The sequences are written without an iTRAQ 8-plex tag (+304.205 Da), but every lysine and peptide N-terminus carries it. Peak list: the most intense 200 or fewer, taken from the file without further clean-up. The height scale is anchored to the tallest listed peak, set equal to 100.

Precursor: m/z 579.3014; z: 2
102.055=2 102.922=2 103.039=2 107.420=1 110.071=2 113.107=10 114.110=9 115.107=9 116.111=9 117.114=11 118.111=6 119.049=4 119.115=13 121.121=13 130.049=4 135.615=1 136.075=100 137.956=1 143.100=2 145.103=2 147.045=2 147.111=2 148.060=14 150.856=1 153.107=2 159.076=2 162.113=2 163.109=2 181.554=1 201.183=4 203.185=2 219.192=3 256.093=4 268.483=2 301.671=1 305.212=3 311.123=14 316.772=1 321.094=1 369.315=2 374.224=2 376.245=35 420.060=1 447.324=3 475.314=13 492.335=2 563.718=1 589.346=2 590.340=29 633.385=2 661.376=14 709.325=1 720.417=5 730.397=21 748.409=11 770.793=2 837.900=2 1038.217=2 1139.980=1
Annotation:
| m/z | ion |
|---|---|
| 148.060 | y1 |
| 311.123 | y2 |
| 376.245 | b1 |
| 475.314 | b2 |
| 590.340 | b3 |
| 661.376 | b4 |
| 748.409 | b5 |
| 130.049 | y1-H2O |
| 730.397 | b5-H2O |
| 447.324 | a2 |
| 633.385 | a4 |
| 720.417 | a5 |
| 159.076 | AS internal |
| 102.055 | imm E |
| 136.075 | imm Y |
| 305.212 | whole tag |
| 113.107 | reporter ion |
| 114.110 | reporter ion |
| 115.107 | reporter ion |
| 116.111 | reporter ion |
| 117.114 | reporter ion |
| 118.111 | reporter ion |
| 119.115 | reporter ion |
| 121.121 | reporter ion |
Candidate: AVDASVYE
Chance of being right: 99%
Modified residues: only the fixed ones | Chemical formula: C44[13C]7H80N11[15N]O18 | Theoretical neutral mass: 1156.5919 Da | Cleavages seen: 7 of 7 | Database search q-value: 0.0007 | Source protein: Nucleoside diphosphate kinase (PTTT1_LOCUS5906, A0A8J9X075) | Protein positions: 186-193 | Organism: Phaeodactylum tricornutum | Precursor neutral mass: 1156.588 Da

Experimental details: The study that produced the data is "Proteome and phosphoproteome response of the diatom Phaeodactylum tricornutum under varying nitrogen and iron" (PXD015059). Sample species: Phaeodactylum tricornutum. Conditions of this sample: material: cells. The proteins underwent trypsin digestion. The measurements were made on LTQ Orbitrap Velos.